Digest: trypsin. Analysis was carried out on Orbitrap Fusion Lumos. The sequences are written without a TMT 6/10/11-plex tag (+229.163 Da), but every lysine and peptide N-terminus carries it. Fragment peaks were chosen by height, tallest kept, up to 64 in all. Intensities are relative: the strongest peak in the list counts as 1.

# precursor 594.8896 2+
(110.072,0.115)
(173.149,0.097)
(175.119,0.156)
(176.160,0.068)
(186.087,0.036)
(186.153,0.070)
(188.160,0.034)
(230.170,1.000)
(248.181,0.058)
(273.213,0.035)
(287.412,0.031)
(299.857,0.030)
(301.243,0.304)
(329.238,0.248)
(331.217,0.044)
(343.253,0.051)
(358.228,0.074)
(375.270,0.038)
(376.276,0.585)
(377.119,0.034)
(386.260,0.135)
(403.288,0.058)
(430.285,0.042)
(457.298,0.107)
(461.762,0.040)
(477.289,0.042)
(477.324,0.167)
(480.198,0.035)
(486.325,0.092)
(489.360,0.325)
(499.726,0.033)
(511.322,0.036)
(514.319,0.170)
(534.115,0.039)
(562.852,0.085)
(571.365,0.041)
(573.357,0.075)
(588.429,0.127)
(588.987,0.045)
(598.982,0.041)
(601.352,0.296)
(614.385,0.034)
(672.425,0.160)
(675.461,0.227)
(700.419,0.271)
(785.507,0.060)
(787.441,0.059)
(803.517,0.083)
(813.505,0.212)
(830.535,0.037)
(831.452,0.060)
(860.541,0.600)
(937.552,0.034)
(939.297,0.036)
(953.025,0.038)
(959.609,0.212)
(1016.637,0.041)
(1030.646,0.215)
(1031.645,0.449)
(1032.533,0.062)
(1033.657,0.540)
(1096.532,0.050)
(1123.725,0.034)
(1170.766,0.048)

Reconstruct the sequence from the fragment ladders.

The precursor at m/z 594.8896, charge 2+, has a neutral mass of 1187.765 Da.

y series, read from the C-terminus, starting from water plus a proton (19.018):
y1 376.276: +357.258 = K(+229.16)
y2 489.360: +113.084 = L/I
y3 588.429: +99.069 = V
y4 675.461: +87.032 = S
y5 803.517: +128.056 = Q
y6 860.541: +57.024 = G
The gap from the last y ion to the whole peptide (MH+) is 328.23, which corresponds to V with the terminal +229.16

Start at 1.007 (a proton) and follow the b series from the N-terminus:
b1 329.238: +328.231 = V with the terminal +229.16
b2 386.260: +57.022 = G
b3 514.319: +128.059 = Q
b4 601.352: +87.033 = S
b5 700.419: +99.067 = V
b6 813.505: +113.086 = L/I
Spacing between the final b ion and MH+ minus water: 357.26 = K(+229.16)

Matched to VGQSVLK, 1187.764 Da calc. The mass differences alone cannot distinguish L from I.

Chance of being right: 99%
Interpreted peaks:
  376.276 y1
  489.360 y2
  588.429 y3
  675.461 y4
  803.517 y5
  860.541 y6
  329.238 b1
  386.260 b2
  514.319 b3
  601.352 b4
  700.419 b5
  813.505 b6
  785.507 y5-H2O
  301.243 a1
  486.325 a3
  573.357 a4
  672.425 a5
  186.087 GQ internal
  230.170 whole tag